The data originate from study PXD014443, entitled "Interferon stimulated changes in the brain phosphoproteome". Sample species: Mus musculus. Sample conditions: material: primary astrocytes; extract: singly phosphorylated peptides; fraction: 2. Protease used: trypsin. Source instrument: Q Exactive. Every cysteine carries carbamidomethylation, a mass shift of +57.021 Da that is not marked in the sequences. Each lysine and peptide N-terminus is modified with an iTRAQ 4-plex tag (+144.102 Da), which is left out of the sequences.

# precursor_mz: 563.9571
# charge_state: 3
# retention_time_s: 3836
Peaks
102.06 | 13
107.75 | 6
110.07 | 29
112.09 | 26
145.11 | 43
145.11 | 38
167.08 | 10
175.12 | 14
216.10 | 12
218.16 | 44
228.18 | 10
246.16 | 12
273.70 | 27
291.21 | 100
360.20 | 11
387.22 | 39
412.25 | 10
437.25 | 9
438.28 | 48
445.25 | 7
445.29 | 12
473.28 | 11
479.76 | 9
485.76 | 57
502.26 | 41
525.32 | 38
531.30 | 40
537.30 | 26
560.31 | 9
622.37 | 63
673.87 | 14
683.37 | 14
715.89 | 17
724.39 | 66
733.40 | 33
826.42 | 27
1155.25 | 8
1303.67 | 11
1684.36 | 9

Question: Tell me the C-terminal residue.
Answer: Lysine, i.e. K.

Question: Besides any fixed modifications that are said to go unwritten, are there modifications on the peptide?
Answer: Yes, as follows: phosphorylation on S8.

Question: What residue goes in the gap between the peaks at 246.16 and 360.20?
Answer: Measured gap 114.04 versus residue mass 114.04: a match to asparagine (N).

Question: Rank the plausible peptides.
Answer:
  TNLSGRQS(ph)PSFK: probable
  TNLS(ph)GRQSPSFK: outside chance

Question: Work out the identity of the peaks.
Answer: {"imm R-NH3": 112.09, "whole tag": 145.11, "a_1+": 218.16, "b_1+": 246.16, "y_1+": 291.21, "b_2+": 360.20, "b_6++": 387.22, "y_2+": 438.28, "a_3+": 445.29, "b_3+": 473.28, "b_8-H3PO4++": 485.76, "y_3+": 525.32, "p-H3PO4+++": 531.30, "y_4+": 622.37, "y_11-H3PO4++": 673.87}

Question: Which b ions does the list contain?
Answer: b1, b2, b3 and b6.